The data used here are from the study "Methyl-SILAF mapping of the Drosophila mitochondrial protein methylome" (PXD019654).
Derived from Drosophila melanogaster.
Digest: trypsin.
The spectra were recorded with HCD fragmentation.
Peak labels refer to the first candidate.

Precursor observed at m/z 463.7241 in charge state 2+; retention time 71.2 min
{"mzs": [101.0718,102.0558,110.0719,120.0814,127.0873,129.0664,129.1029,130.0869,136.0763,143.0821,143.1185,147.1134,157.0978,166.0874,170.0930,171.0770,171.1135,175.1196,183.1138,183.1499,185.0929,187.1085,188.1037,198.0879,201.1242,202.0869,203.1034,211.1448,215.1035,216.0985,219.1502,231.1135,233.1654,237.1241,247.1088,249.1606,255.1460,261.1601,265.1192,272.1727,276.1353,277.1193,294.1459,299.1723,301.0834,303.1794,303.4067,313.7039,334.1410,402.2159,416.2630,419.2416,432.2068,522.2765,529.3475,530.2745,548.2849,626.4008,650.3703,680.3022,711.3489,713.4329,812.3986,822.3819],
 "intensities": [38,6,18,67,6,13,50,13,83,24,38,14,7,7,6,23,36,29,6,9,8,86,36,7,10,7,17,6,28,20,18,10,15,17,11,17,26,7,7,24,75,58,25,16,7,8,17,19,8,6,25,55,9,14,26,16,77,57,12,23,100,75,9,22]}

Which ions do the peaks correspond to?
{"175.1196": "y1 +R", "272.1727": "y2 +P", "419.2416": "y3 +F", "548.2849": "y4 +E", "711.3489": "y5 +Y", "812.3986": "y6 +T", "216.0985": "b2 +NT", "255.1460": "y2-NH3", "402.2159": "y3-NH3", "530.2745": "y4-H2O", "198.0879": "b2-H2O", "188.1037": "a2", "102.0558": "E immonium", "120.0814": "F immonium", "136.0763": "Y immonium"}

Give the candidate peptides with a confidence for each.
NTYEFPR, 99%

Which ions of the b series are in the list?
b2.

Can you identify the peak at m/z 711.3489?
m/z 711.3489 is identified as y5, representing the last 5 residues (YEFPR), charge 1+.